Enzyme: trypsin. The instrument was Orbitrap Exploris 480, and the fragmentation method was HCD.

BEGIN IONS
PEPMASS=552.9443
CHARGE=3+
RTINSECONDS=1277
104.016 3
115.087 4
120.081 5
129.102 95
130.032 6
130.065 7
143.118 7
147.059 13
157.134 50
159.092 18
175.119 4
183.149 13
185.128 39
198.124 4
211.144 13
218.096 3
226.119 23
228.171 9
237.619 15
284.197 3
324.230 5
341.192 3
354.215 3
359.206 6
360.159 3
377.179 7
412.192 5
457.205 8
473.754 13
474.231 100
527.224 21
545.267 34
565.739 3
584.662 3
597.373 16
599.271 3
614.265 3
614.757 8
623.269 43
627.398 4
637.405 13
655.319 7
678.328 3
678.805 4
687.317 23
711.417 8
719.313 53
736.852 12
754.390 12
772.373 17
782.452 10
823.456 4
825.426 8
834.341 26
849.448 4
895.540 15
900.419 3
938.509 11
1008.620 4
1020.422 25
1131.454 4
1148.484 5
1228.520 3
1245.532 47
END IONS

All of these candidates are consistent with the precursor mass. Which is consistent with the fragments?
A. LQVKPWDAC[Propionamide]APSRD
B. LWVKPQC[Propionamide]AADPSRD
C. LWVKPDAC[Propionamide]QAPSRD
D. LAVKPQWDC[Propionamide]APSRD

D

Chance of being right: 0.90
Ion assignments:
mz,ion
157.134,a2
159.092,Imm-W
185.128,b2
198.124,internal-PQ-CO
226.119,internal-PQ
228.171,internal-VK
237.619,y4²⁺
284.197,b3
341.192,internal-PSR
354.215,internal-KPQ
360.159,y6²⁺
377.179,y3
457.205,y4-NH3
474.231,y4
527.224,internal-PQWD
545.267,y5
565.739,y9-H2O²⁺
614.265,y10-H2O²⁺
614.757,y10-NH3²⁺
623.269,y10²⁺
637.405,b6
678.805,y11-NH3²⁺
687.317,y11²⁺
719.313,y6
736.852,y12²⁺
772.373,y13²⁺
834.341,y7
938.509,b8
1020.422,y8
1131.454,y9-NH3
1148.484,y9
1245.532,y10